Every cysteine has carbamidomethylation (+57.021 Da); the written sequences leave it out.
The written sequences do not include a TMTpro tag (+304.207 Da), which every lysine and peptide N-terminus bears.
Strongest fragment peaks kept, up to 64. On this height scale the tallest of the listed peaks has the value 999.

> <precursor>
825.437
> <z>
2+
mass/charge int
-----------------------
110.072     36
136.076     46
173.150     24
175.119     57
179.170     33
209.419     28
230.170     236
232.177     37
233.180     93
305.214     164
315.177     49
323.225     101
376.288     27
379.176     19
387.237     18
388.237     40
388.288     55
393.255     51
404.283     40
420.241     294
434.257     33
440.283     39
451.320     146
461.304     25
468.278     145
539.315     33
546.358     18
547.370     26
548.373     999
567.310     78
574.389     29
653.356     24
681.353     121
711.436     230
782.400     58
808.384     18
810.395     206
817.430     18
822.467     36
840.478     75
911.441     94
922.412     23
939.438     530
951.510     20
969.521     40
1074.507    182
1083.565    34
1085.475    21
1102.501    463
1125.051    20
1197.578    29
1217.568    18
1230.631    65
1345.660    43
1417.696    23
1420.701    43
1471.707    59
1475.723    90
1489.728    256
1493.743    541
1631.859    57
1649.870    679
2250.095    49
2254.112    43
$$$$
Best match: DFNEEYPK
Confidence: near certain
Not ruled out: n/a
Modifications: only the fixed ones | Intensity explained: 64% | Taxon: Python bivittatus | Residues the ladder does not order: none
Matched peaks: imm Y at 136.08; cleaved tag at 305.21; b1 at 420.24; y1 at 451.32; a2 at 539.32; y2 at 548.37; b2 at 567.31; a3 at 653.36; b3 at 681.35; y3 at 711.44; a4 at 782.40; b4 at 810.40; y4-H2O at 822.47; y4 at 840.48; a5 at 911.44; b5-NH3 at 922.41; b5 at 939.44; y5-H2O at 951.51; y5 at 969.52; a6 at 1074.51; y6 at 1083.57; b6-NH3 at 1085.48; b6 at 1102.50; y7 at 1230.63; prec at 1649.87

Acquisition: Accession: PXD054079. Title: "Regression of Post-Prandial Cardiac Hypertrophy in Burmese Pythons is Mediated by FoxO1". Sample origin: Python bivittatus. Experimental condition: material: heart ventricle tissue; mixed: pooled feeding timepoints (TMT multiplex). The protein sample was treated with trypsin for digestion. MS used: Q Exactive HF-X. These are deconvoluted peaks, so an ion of higher charge, the precursor included, can appear at its 1+ m/z.